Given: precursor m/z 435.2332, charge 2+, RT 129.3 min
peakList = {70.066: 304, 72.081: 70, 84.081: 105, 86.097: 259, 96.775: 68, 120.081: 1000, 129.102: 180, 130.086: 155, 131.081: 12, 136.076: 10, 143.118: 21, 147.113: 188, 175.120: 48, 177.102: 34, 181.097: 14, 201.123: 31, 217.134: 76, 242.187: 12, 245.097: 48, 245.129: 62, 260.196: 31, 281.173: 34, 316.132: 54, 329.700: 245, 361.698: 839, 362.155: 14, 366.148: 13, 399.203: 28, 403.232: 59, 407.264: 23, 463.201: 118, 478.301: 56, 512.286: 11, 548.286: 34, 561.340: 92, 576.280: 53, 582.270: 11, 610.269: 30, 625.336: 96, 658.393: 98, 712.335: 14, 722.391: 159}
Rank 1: FPM(+15.99)AFIK, confident, 99%
Modifications: oxidation on M3 | Elemental formula: C43H64N8O9S | Calculated mass: 868.4517 Da | Explained intensity: 91% | Backbone bonds with an ion: 6 of 6 | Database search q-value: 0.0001 | Measured neutral mass: 868.452 Da
Fragment matches:
m/z 70.066: imm(P)
m/z 84.081: imm(K-NH3)
m/z 86.097: imm(L/I)
m/z 120.081: imm(F)
m/z 129.102: y(1)-H2O
m/z 130.086: y(1)-NH3
m/z 147.113: y(1)
m/z 217.134: a(2)
m/z 242.187: y(2)-H2O
m/z 245.097: internal PM(+15.99)
m/z 245.129: b(2)
m/z 260.196: y(2)
m/z 316.132: internal PM(+15.99)A
m/z 329.700: y(6)-CH4SO^2
m/z 361.698: y(6)^2
m/z 366.148: internal M(+15.99)AF
m/z 399.203: b(4)-CH4SO
m/z 403.232: prec-CH4SO^2
m/z 407.264: y(3)
m/z 463.201: b(4)
m/z 478.301: y(4)
m/z 561.340: y(5)-CH4SO
m/z 576.280: internal PM(+15.99)AFI
m/z 582.270: a(5)
m/z 610.269: b(5)
m/z 625.336: y(5)
m/z 658.393: y(6)-CH4SO
m/z 722.391: y(6)

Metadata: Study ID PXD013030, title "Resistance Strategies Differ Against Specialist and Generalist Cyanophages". Recorded for this sample: organism: Synechococcus; treatment: cyanophage infection. Proteolysis: trypsin. Which instrument and fragmentation? Q Exactive and HCD.